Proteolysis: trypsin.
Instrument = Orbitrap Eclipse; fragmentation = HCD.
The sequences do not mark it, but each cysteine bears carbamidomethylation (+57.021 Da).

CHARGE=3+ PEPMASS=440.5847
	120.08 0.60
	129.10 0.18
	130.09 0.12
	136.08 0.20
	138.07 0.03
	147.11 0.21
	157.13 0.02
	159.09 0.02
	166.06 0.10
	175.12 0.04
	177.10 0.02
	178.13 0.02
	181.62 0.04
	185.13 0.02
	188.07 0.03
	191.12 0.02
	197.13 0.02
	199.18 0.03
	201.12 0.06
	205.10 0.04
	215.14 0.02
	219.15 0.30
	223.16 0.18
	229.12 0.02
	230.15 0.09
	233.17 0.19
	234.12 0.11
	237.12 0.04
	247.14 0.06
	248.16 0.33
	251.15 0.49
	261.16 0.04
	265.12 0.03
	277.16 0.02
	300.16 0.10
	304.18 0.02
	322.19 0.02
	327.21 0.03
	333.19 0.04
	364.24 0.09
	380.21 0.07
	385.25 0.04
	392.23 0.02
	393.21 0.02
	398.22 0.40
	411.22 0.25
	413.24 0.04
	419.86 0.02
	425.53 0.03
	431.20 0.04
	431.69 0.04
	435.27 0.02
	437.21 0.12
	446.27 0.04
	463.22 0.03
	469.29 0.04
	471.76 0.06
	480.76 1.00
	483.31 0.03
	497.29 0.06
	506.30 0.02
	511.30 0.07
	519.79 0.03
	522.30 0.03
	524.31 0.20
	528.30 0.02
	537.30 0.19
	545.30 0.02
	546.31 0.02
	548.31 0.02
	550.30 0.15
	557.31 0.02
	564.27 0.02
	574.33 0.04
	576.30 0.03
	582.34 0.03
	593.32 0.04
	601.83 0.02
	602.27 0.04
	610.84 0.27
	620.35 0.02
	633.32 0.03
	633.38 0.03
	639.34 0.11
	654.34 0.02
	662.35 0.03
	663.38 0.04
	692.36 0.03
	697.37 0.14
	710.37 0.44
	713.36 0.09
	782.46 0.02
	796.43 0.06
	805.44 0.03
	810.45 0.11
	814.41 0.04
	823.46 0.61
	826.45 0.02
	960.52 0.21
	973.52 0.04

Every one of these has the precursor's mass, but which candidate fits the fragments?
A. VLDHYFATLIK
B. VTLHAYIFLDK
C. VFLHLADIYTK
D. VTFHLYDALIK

(C)
b and y ions that find a matching peak: 2 for A, 4 for B, 14 for C and 3 for D.

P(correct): 99%
Fragment annotation: 120.08 (immonium F) | 129.10 (y1-H2O) | 130.09 (y1-NH3) | 136.08 (immonium Y) | 147.11 (y1) | 157.13 (LA-CO internal) | 185.13 (LA internal) | 201.12 (DI-CO internal) | 219.15 (a2) | 223.16 (LH-CO internal) | 229.12 (DI internal) | 230.15 (y2-H2O) | 233.17 (FL-CO internal) | 237.12 (YT-CO internal) | 247.14 (b2) | 248.16 (y2) | 251.15 (LH internal) | 261.16 (FL internal) | 265.12 (YT internal) | 277.16 (IY internal) | 300.16 (LAD internal) | 322.19 (HLA internal) | 364.24 (LHL internal) | 393.21 (y3-H2O) | 398.22 (FLH internal) | 411.22 (y3) | 413.24 (LADI internal) | 435.27 (LHLA internal) | 437.21 (HLAD internal) | 463.22 (ADIY internal) | 469.29 (a4) | 471.76 (y8-H2O++) | 480.76 (y8++) | 497.29 (b4) | 506.30 (y4-H2O) | 511.30 (FLHL internal) | 524.31 (y4) | 528.30 (y9-H2O++) | 537.30 (y9++) | 601.83 (y10-H2O++) | 610.84 (y10++) | 639.34 (y5) | 692.36 (y6-H2O) | 710.37 (y6) | 796.43 (b7) | 805.44 (y7-H2O) | 823.46 (y7) | 960.52 (y8)